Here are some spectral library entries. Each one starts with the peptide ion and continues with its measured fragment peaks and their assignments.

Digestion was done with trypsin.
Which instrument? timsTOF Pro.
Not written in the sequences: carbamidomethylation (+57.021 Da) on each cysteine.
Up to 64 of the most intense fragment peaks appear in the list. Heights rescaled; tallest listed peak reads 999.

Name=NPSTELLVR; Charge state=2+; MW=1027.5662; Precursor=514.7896
mass/charge I assignment
224.100 51
264.173 64
265.083 79
274.185 41 y2
292.096 38
306.107 76
338.183 58
339.146 52
342.151 39
347.134 48
356.720 41 y6-H2O²⁺
386.113 39
387.114 39
387.268 175 y3
388.261 46
388.276 104
389.275 60
400.234 56 y7-H2O²⁺
431.215 77 STEL internal
435.146 46
435.215 50
444.747 45
453.159 80
458.745 39
469.249 43
473.152 39
488.232 51
488.318 40
488.756 55
489.200 45
495.168 45
497.239 49
500.354 726 y4
507.188 39
524.211 163
543.201 57
546.231 41
566.186 39
566.245 41
612.390 68
629.326 50
629.398 449 y5
641.328 41
660.244 39
673.322 40
686.840 37
692.354 38
709.319 64
730.446 999 y6
734.291 55
752.295 215
770.304 148
773.325 43
773.454 50
781.456 135
792.428 56
795.341 38
799.462 86 y7-H2O
817.476 836 y7
828.465 119
883.399 122
900.410 190
914.523 209 y8
994.521 146
END
How sure: very high